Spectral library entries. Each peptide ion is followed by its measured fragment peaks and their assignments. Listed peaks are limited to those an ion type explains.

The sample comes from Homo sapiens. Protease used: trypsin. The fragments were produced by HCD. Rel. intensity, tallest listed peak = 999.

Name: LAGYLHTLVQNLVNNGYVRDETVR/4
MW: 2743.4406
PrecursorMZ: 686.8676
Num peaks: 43
110.0714 283 immonium H
136.0755 143 immonium Y
157.1336 443 a2
175.1186 234 y1
185.1285 275 b2
200.1399 77 int VQ-CO
215.1398 61 int TL
228.1351 69 int VQ
239.1159 65 int HT
243.1094 54 int QN
251.1491 62 int LH
292.1306 75 int AGY
375.2348 75 y3
504.2804 154 y4
547.7873 137 y9++
604.8079 102 y10++
619.3034 58 y5
653.3177 80 y11-NH3++
655.3577 67 b6
661.8256 737 y11++
711.3597 999 y12++
738.3944 79 b7-H2O
743.0596 54 y19+++
756.4093 127 b7
767.9019 236 y13++
824.9217 427 y14++
851.4811 74 b8-H2O
854.4474 103 b16++
857.4550 52 b23+++
869.4954 108 b8
880.4493 164 y15-NH3++
888.9482 231 y15++
929.9794 61 y16-NH3++
938.4883 177 y16++
968.5697 140 b9
986.5180 80 y17-NH3++
995.0263 148 y17++
1037.0503 109 y18-NH3++
1045.5590 260 y18++
1096.6061 65 b10
1105.5815 83 y19-NH3++
1114.0941 86 y19++
1210.6611 76 b11
Estimated confidence: almost certain, 99%

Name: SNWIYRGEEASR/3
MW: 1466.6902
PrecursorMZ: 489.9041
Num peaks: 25
112.0868 85 immonium R-NH3
136.0756 446 immonium Y
158.0923 118 y1-NH3
159.0916 644 immonium W
174.0876 85 a2
175.1191 366 y1
185.0553 162 b2-NH3
202.0820 284 b2
245.1250 148 y2-NH3
262.1505 67 y2
333.1904 109 y3
371.1350 69 b3-NH3
402.7019 65 y7++
439.2238 55 b7++
462.2325 102 y4
475.7243 53 y8-NH3++
484.2328 999 y8++
540.7743 793 y9++
624.8148 55 y10-H2O++
625.3129 78 y10-H2O++ iso1
633.8141 785 y10++
648.2961 231 y6
682.3214 56 y11-NH3++
690.8380 87 y11++
950.4318 170 y8-NH3
Estimated confidence: almost certain, 99%

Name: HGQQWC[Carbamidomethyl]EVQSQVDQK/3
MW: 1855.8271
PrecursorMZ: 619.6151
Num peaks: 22
110.0709 532 immonium H
129.1013 354 y1-H2O
133.0423 322 immonium C(cam)
147.1119 271 y1
159.0919 719 immonium W
257.1584 192 y2-H2O
258.1423 406 y2-NH3
275.1703 428 y2
305.1411 306 b3-H2O
310.6307 191 b5-NH3++
390.1980 457 y3
451.2053 857 b4
489.2660 274 y4
577.2535 239 b9++
602.2786 999 y10-NH3++
637.2775 514 b5
797.3100 286 b6
814.3990 216 y7-H2O
815.3812 458 y7-NH3
832.4086 224 y7
926.3551 885 b7
1025.4343 203 b8
Estimated confidence: almost certain, 99%